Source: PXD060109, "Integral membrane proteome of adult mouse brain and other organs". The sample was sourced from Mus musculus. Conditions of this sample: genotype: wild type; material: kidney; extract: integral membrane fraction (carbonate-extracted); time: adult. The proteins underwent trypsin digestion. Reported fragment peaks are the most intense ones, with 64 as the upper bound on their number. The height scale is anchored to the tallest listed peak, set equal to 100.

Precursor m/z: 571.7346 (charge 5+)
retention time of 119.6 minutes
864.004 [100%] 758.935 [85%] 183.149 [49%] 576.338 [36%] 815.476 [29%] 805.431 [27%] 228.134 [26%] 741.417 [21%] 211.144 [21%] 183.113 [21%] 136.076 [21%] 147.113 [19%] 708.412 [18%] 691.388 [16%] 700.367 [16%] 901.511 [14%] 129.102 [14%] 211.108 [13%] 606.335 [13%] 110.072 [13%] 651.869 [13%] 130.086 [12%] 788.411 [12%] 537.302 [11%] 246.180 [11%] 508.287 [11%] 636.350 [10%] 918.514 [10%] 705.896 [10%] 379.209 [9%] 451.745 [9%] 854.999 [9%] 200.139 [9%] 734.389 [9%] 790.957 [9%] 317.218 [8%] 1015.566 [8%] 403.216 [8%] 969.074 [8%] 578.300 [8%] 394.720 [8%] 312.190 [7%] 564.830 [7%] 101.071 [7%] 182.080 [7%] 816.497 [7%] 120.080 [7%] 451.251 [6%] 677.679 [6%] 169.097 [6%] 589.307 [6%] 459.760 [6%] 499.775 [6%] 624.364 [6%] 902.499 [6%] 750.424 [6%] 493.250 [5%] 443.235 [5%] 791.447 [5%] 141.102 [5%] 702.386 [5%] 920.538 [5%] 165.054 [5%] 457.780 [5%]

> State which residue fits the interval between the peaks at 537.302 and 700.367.
A gap of 163.065 fits tyrosine (Y), residue mass 163.063.

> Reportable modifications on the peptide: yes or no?
Negative.

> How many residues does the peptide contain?
25 amino acid residues.

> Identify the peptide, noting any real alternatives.
#1 LNLQHIQAPLPLTLVRPHIYGYAVK - firm, 99%

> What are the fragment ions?
147.113,y1
246.180,y2
317.218,y3
537.302,y5
700.367,y6
651.869,y11^2
708.412,y12^2
758.935,y13^2
815.476,y14^2
864.004,y15^2
576.338,y15^3
920.538,y16^2
969.074,y17^2
228.134,b2
606.335,b5
918.514,b8
459.760,b8^2
1015.566,b9
508.287,b9^2
564.830,b10^2
129.102,y1-H2O
130.086,y1-NH3
750.424,y13-NH3^2
854.999,y15-H2O^2
211.108,b2-NH3
589.307,b5-NH3
702.386,b6-NH3
451.251,b8-NH3^2
499.775,b9-NH3^2
200.139,a2
141.102,int AP-CO
169.097,int AP
183.149,int PL-CO
211.144,int PL
312.190,int PLT
379.209,int LQH
493.250,int NLQH
101.071,Q immonium
110.072,H immonium
136.076,Y immonium